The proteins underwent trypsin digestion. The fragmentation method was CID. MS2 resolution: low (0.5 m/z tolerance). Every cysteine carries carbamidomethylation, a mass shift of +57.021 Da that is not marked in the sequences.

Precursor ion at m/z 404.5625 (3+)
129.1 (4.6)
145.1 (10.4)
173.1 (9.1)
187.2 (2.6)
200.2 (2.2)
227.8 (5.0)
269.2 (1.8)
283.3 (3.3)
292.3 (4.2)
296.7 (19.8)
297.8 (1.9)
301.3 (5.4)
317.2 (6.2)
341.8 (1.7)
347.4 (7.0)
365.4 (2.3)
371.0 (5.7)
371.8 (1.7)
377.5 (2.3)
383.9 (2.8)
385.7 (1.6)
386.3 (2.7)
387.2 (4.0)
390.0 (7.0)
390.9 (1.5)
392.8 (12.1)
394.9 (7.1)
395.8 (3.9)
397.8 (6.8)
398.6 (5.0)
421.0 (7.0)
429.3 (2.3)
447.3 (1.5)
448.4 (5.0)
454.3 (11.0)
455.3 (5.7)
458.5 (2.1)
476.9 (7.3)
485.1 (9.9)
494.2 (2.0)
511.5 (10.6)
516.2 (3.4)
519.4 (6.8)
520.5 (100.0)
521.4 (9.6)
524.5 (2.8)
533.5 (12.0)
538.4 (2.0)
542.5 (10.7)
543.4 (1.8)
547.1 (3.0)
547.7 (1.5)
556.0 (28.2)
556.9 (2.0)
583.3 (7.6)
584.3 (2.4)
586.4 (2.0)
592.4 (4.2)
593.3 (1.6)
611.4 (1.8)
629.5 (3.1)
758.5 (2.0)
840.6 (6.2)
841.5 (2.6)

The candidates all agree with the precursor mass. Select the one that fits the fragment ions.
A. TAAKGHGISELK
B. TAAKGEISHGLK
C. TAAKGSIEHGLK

Choice C (TAAKGSIEHGLK).

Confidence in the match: 99%
Fragment matches: 520.5 -> y10++ | 556.0 -> y11++ | 533.5 -> b11++ | 454.3 -> y4+ | 511.5 -> y10-H2O++ | 145.1 -> a2+ | 485.1 -> y9++ | 173.1 -> b2+ | 583.3 -> y5+ | 317.2 -> y3+ | 840.6 -> y8+ | 448.4 -> b9++ | 129.1 -> y1-H2O+ | 516.2 -> b6+ | 841.5 -> y8+ M+1 | 584.3 -> y5+ M+1 | 429.3 -> b5+ | 758.5 -> b8+